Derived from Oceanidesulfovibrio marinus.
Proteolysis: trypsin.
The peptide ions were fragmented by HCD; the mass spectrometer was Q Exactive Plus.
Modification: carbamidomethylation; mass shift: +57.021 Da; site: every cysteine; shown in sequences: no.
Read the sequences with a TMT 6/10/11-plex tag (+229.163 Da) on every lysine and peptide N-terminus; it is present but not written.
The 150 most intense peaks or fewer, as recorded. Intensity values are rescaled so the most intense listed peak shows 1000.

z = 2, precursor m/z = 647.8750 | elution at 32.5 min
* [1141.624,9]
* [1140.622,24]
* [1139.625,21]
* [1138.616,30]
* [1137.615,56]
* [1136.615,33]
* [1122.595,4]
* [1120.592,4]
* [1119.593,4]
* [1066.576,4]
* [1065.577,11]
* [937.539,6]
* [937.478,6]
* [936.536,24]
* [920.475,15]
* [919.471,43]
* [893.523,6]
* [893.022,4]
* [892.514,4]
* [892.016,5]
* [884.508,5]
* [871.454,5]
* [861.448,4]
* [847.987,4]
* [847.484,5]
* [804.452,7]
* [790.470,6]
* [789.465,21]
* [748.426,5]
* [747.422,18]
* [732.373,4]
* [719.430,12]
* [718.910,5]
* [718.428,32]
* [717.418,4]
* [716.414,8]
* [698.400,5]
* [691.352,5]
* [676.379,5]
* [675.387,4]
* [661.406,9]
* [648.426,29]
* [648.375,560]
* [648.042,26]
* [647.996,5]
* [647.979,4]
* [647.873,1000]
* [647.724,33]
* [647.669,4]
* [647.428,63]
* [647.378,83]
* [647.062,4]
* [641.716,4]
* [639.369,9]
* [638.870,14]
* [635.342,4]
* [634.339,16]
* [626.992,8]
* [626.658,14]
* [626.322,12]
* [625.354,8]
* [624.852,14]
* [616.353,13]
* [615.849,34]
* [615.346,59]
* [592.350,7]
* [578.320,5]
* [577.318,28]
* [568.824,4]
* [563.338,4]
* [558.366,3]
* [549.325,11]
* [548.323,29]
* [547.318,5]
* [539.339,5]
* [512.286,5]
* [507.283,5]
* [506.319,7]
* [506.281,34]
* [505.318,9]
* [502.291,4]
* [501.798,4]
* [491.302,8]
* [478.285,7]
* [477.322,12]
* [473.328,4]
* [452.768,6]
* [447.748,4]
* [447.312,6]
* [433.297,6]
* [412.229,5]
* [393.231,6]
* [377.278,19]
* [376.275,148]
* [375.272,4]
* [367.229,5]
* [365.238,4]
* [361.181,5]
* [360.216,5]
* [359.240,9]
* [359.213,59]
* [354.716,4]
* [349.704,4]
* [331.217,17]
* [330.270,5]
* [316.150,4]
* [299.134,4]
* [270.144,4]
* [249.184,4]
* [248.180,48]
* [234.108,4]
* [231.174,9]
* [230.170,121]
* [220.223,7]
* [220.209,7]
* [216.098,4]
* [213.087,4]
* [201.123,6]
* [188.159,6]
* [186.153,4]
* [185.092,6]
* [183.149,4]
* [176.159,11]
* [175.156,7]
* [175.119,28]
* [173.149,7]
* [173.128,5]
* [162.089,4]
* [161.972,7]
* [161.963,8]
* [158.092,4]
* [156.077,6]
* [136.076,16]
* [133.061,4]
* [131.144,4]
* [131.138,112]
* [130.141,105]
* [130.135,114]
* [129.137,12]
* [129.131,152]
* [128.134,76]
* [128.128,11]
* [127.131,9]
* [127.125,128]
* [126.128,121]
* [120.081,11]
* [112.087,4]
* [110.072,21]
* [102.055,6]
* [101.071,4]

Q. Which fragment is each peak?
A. 376.275 y1, 491.302 y2, 548.323 y3, 661.406 y4, 718.428 y5, 789.465 y6, 936.536 y7, 359.213 b1, 506.281 b2, 577.318 b3, 634.339 b4, 747.422 b5, 804.452 b6, 919.471 b7, 331.217 a1, 478.285 a2, 719.430 a5, 638.870 precursor-H2O²⁺, 647.873 precursor²⁺, 102.055 immonium E, 120.081 immonium F, 230.170 tag ion, 126.128 tag reporter, 127.125 tag reporter, 127.131 tag reporter, 128.128 tag reporter, 128.134 tag reporter, 129.131 tag reporter, 129.137 tag reporter, 130.135 tag reporter, 130.141 tag reporter, 131.138 tag reporter, 131.144 tag reporter, 231.174 tag ion M+1, 360.216 b1 M+1, 377.278 y1 M+1, 507.283 b2 M+1, 549.325 y3 M+1, 578.320 b3 M+1, 635.342 b4 M+1, 639.369 precursor-H2O²⁺ M+1, 748.426 b5 M+1, 790.470 y6 M+1, 920.475 b7 M+1, 937.539 y7 M+1

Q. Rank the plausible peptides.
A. EFAGLGDK, probability 0.99

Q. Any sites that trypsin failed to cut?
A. No, none.